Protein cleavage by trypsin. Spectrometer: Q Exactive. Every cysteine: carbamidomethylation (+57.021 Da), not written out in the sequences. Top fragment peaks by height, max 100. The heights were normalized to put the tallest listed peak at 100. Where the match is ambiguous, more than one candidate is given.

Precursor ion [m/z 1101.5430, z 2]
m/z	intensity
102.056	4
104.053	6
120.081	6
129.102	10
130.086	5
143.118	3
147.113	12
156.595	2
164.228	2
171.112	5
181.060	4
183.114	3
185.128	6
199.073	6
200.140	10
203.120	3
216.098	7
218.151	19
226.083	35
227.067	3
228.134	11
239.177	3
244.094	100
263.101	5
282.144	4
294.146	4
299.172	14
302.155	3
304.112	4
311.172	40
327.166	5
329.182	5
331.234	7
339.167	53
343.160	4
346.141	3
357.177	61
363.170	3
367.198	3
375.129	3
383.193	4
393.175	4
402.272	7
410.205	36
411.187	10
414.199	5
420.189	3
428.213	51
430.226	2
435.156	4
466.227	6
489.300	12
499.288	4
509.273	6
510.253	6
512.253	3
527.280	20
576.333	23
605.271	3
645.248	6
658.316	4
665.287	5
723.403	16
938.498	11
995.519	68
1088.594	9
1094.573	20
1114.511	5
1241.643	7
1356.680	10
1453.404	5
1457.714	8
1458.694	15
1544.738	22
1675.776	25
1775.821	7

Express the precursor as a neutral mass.
2201.071 Da, calculated as (m/z − 1.00728) × 2.

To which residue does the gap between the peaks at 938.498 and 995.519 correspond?
Difference 57.021, in line with glycine (G) (residue mass 57.021).

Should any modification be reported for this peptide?
Modifications to report: none.

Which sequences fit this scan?
ENIAVMSTDFVGSQFSSALAK, probability 99%

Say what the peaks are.
147.113	y1
218.151	y2
331.234	y3
402.272	y4
489.300	y5
576.333	y6
723.403	y7
938.498	y9
995.519	y10
1094.573	y11
1241.643	y12
1356.680	y13
1457.714	y14
1544.738	y15
1675.776	y16
244.094	b2
357.177	b3
428.213	b4
527.280	b5
658.316	b6
129.102	y1-H2O
130.086	y1-NH3
200.140	y2-H2O
226.083	b2-H2O
227.067	b2-NH3
339.167	b3-H2O
410.205	b4-H2O
411.187	b4-NH3
509.273	b5-H2O
510.253	b5-NH3
102.056	a1
216.098	a2
329.182	a3
499.288	a5
143.118	internal-AV-CO
171.112	internal-AV
185.128	internal-IA
228.134	internal-NI
263.101	internal-DF
299.172	internal-NIA
302.155	internal-AVM
304.112	internal-STD
393.175	internal-FSSA
420.189	internal-GSQF
435.156	internal-MSTD
104.053	imm M
120.081	imm F

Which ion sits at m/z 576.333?
Peak at m/z 576.333, assigned y6: the last 6 residues (SSALAK), charge 1+.